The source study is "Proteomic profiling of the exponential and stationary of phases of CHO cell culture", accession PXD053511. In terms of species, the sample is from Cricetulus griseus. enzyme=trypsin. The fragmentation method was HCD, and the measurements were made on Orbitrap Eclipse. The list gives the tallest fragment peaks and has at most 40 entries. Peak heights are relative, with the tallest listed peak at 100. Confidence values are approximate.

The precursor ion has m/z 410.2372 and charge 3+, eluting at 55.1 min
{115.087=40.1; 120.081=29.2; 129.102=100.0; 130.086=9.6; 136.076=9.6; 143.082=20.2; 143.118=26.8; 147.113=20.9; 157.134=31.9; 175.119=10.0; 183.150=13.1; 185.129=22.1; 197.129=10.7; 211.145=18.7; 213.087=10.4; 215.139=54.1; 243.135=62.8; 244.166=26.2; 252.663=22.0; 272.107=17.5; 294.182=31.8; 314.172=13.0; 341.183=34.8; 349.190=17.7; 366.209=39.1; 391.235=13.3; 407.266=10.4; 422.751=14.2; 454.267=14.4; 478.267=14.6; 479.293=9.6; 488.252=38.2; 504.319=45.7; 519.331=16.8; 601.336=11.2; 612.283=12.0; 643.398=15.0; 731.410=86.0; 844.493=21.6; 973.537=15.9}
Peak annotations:
mz,ion
147.113,y1 +K
244.166,y2 +P
391.235,y3 +F
519.331,y4 +K
731.410,y6 +PD
366.209,y6^2
844.493,y7 +L
422.751,y7^2
973.537,y8 +E
143.082,b2 +AA
129.102,y1-18
130.086,y1-17
478.267,y8-18^2
115.087,a2
314.172,int(AIE)
341.183,int(PDK)
454.267,int(LPDK)
488.252,int(PDKF)
120.081,imm(F)
Possible sequences:
  AAIELPDKFPK - 0.99
Chemical formula: C58H93N13O16; Mass error: +2.8 ppm; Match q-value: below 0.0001